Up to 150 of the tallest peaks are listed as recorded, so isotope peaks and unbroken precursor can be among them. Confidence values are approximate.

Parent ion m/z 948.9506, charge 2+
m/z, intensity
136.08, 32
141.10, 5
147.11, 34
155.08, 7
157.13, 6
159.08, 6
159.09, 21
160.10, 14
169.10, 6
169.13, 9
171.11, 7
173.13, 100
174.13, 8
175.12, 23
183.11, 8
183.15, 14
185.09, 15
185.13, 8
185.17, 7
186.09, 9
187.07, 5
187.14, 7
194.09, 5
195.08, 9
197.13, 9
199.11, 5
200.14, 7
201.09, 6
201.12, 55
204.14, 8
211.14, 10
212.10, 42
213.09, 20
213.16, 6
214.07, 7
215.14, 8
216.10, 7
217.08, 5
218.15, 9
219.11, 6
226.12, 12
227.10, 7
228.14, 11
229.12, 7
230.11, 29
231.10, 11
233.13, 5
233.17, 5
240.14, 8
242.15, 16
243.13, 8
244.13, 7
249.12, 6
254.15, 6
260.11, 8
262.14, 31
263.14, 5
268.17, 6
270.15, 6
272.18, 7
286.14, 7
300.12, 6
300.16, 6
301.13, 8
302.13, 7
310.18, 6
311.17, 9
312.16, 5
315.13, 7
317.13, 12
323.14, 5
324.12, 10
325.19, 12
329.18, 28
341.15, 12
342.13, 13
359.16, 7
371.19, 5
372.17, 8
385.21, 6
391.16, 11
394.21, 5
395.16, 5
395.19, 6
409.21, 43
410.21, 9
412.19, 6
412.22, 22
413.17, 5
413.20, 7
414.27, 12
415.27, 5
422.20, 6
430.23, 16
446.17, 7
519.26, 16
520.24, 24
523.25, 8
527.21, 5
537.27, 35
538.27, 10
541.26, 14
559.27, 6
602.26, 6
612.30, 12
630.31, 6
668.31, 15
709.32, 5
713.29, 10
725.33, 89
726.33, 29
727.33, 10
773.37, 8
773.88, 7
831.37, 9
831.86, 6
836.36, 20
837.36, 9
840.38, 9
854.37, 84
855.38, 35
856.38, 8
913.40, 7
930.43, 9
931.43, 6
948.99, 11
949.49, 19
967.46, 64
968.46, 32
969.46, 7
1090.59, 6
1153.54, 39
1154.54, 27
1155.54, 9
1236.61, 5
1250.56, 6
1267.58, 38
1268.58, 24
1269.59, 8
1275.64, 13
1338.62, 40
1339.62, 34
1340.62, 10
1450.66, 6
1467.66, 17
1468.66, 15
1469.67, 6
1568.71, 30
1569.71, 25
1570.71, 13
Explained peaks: 147.11 y1 +K, 262.14 y2 +D, 409.21 y3 +F, 537.27 y4 +Q, 668.31 y5 +M, 725.33 y6 +G, 854.37 y7 +E, 967.46 y8 +I, 1153.54 y9 +W, 1267.58 y10 +N, 1338.62 y11 +A, 1467.66 y12 +E, 1568.71 y13 +T, 201.12 b2 +SL, 329.18 b3 +Q, 430.23 b4 +T, 559.27 b5 +E, 630.31 b6 +A, 930.43 b8 +NW, 244.13 y2-H2O, 519.26 y4-H2O, 520.24 y4-NH3, 836.36 y7-H2O, 1250.56 y10-NH3, 840.38 y14-NH3++, 183.11 b2-H2O, 311.17 b3-H2O, 312.16 b3-NH3, 412.22 b4-H2O, 413.20 b4-NH3, 541.26 b5-H2O, 612.30 b6-H2O, 727.33 b7-NH3, 913.40 b8-NH3, 173.13 a2, 159.08 int(EG-CO), 186.09 int(AN), 187.07 int(EG), 201.09 int(EA), 212.10 int(QT-H2O), 213.09 int(TE-H2O), 215.14 int(IE-CO), 230.11 int(QT), 231.10 int(TE), 242.15 int(LQ), 243.13 int(IE), 260.11 int(MQ), 300.16 int(IEG), 301.13 int(NW), 302.13 int(TEA), 315.13 int(EAN), 317.13 int(GMQ), 341.15 int(QTE-H2O), 359.16 int(QTE), 372.17 int(ANW), 391.16 int(QFD), 159.09 W immonium, 174.13 a2 M+1, 263.14 y2 M+1, 410.21 y3 M+1, 538.27 y4 M+1, 726.33 y6 M+1, 837.36 y7-H2O M+1, 855.38 y7 M+1, 856.38 y7 M+2, 931.43 b8 M+1, 968.46 y8 M+1, 969.46 y8 M+2, 1154.54 y9 M+1, 1155.54 y9 M+2, 1268.58 y10 M+1, 1269.59 y10 M+2, 1339.62 y11 M+1, 1340.62 y11 M+2, 1468.66 y12 M+1, 1469.67 y12 M+2, 1569.71 y13 M+1, 1570.71 y13 M+2
Shortlist:
1) SLQTEANWIEGMQFDK 0.99
Mass error: +7.5 ppm | Matched intensity: 72% | Measured neutral mass: 1895.887 Da

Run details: Cleaved with trypsin. Recorded with HCD fragmentation (instrument: Q Exactive HF).